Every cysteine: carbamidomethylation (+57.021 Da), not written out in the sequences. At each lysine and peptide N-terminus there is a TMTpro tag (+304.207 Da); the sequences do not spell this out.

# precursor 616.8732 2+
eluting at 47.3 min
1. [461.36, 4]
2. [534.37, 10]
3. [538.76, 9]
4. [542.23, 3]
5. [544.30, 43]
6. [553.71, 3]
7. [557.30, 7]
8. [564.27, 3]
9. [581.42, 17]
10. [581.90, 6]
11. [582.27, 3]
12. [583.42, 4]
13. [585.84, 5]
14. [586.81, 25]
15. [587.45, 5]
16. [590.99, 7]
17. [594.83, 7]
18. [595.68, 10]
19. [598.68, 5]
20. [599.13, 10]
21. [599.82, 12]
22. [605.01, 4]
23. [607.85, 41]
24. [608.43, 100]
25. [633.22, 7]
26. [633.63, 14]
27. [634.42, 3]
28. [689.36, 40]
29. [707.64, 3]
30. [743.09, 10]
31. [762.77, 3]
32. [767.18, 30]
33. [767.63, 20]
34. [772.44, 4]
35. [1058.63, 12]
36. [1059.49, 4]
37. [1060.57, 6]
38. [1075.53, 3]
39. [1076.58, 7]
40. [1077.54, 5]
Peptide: RIDALANR
Assignment confidence: 0.85
Precursor mass error: -0.3 ppm | Intensity explained: 30% | Bond coverage: 3 of 7 | Observed mass: 1231.732 Da | Order not shown by the fragments: I2-D3, A4-N7
Peak identities:
544.30: y5
772.44: y7 +ID
461.36: b1 +R
689.36: b3 +ID
1058.63: b7
557.30: b2-NH3
607.85: p-H2O^2+
1059.49: b7 13C

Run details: The sample is from Streptomyces formicae. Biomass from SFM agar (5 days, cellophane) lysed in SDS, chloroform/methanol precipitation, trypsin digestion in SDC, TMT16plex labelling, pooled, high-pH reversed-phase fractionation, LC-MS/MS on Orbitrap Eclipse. Conditions of this sample: material: whole-cell biomass; medium: SFM agar; time: 5 days growth. The digest was prepared with trypsin. The instrument in this experiment was Orbitrap Eclipse; ions were fragmented by CID. Expect fragment mass errors of up to 0.5 m/z.